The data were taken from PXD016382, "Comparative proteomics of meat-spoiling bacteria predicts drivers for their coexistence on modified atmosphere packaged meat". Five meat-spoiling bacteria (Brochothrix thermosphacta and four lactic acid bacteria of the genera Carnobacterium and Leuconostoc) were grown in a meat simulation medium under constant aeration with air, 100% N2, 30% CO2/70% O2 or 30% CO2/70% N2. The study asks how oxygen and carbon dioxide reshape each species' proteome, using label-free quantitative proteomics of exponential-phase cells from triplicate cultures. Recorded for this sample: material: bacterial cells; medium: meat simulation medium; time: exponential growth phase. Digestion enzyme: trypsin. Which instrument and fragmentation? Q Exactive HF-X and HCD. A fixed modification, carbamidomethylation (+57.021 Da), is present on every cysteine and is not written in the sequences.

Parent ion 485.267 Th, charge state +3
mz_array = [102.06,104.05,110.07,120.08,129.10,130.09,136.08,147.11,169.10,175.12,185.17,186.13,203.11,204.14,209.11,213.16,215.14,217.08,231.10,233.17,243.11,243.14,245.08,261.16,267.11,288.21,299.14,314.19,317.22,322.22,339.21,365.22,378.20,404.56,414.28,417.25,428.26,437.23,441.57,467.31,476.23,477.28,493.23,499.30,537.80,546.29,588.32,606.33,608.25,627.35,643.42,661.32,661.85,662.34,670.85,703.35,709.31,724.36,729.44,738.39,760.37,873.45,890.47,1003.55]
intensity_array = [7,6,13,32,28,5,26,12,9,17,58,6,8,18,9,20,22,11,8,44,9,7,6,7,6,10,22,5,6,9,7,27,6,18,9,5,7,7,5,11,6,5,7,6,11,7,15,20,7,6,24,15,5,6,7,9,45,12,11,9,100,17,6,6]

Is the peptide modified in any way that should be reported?
No, there is none to report.

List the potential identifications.
IEHALTKDEELR (prob. 99%)

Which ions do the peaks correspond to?
  175.12 y1
  288.21 y2
  417.25 y3
  546.29 y4
  661.32 y5
  890.47 y7
  1003.55 y8
  537.80 y9++
  606.33 y10++
  404.56 y10+++
  670.85 y11++
  243.14 b2
  437.23 y7-NH3++
  661.85 y11-H2O++
  662.34 y11-NH3++
  215.14 a2
  102.06 immonium E
  110.07 immonium H